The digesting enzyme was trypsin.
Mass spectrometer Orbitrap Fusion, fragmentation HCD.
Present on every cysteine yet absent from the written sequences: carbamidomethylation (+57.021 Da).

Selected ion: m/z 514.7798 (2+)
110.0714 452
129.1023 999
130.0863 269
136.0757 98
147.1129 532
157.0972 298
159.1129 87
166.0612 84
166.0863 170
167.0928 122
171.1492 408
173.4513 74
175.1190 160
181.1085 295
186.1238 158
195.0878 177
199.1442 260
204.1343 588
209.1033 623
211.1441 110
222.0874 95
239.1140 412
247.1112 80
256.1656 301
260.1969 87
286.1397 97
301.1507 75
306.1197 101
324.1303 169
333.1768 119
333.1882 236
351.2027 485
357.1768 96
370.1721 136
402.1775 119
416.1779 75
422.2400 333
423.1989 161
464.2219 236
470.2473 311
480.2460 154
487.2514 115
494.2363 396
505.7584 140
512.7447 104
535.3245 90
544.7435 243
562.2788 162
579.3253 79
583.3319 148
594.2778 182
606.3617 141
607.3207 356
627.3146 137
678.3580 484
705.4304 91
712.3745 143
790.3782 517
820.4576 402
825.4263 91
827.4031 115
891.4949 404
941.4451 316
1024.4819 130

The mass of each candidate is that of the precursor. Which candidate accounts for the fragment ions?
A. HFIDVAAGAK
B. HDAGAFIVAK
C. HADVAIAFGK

Candidate C. Matches among the b and y ions: 2 for A, 4 for B and 16 for C.

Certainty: 0.99
Peak annotations: {"129.1023": "y1-H2O+", "209.1033": "b2+", "204.1343": "y2+", "147.1129": "y1+", "351.2027": "y3+", "678.3580": "b7+", "110.0714": "immonium H", "891.4949": "y9+", "820.4576": "y8+", "494.2363": "b5+", "607.3207": "b6+", "422.2400": "y4+", "181.1085": "a2+", "130.0863": "y1-NH3+", "324.1303": "b3+", "423.1989": "b4+", "186.1238": "y2-H2O+", "606.3617": "y6+", "306.1197": "b3-H2O+", "286.1397": "internal ADV", "357.1768": "internal ADVA", "825.4263": "b8+", "705.4304": "y7+", "535.3245": "y5+", "579.3253": "a6+"}
Likely interfering peptide: GVVVVM[Oxidation]NDEIHSAR [z=3] - b2+ 157.0972, y1+ 175.1190, b3+ 256.1656, y3+ 333.1882, y4+ 470.2473, y5+ 583.3319, y6+ 712.3745, y7+ 827.4031, y8+ 941.4451